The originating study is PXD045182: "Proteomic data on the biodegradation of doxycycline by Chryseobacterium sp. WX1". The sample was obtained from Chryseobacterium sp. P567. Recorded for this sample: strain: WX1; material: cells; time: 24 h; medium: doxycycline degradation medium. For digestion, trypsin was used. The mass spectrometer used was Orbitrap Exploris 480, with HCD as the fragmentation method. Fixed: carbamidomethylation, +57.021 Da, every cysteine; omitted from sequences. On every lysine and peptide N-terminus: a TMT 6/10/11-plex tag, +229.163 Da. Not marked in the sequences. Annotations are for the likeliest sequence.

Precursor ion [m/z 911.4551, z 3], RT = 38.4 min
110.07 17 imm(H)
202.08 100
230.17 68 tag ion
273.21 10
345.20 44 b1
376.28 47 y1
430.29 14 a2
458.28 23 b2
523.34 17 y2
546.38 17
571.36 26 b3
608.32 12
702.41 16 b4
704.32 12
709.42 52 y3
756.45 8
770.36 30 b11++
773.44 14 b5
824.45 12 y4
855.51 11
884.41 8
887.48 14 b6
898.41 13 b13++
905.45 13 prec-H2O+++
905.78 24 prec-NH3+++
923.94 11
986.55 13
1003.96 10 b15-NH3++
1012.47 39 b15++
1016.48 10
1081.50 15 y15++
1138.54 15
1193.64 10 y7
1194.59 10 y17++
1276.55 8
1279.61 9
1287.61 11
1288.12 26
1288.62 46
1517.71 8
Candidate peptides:
1. DIIMANHTYNDQQIDWFK with a sodium ion in place of a proton (+21.982 Da); the site is not settled (90%)
Measured neutral mass: 2731.343 Da